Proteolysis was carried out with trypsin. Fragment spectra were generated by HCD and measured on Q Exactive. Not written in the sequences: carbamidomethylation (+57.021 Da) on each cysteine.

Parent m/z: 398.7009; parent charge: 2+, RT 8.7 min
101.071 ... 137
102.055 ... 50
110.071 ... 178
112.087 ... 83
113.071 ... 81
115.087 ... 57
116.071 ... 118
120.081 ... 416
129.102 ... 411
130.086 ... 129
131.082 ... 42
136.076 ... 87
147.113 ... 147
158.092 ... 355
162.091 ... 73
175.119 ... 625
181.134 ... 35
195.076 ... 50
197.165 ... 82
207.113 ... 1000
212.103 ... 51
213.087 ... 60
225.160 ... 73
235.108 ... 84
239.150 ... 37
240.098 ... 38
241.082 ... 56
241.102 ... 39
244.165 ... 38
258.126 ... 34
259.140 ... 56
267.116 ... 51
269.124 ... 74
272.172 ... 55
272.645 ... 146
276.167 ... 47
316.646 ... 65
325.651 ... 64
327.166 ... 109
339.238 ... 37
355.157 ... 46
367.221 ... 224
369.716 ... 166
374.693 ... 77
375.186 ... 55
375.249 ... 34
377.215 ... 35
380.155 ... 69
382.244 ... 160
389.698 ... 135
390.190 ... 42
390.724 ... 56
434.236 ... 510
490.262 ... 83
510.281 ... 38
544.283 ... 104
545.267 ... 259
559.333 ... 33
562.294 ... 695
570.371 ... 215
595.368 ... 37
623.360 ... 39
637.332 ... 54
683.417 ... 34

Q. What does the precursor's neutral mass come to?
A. (m/z − 1.00728) × 2 = 795.387 Da.

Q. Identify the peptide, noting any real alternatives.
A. SFQGTTR
Reliability: high

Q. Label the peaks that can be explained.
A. 101.071 [Imm-Q] | 112.087 [Imm-R-NH3] | 120.081 [Imm-F] | 158.092 [y(1)-NH3] | 175.119 [y(1)] | 207.113 [a(2)] | 235.108 [b(2)] | 259.140 [y(2)-NH3] | 272.645 [y(5)-H2O++] | 276.167 [y(2)] | 377.215 [y(3)] | 389.698 [prec-H2O++] | 390.190 [prec-NH3++] | 434.236 [y(4)] | 544.283 [y(5)-H2O] | 545.267 [y(5)-NH3] | 562.294 [y(5)]

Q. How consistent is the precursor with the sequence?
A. Theoretical m/z = 398.7010, thus error = -0.3 ppm.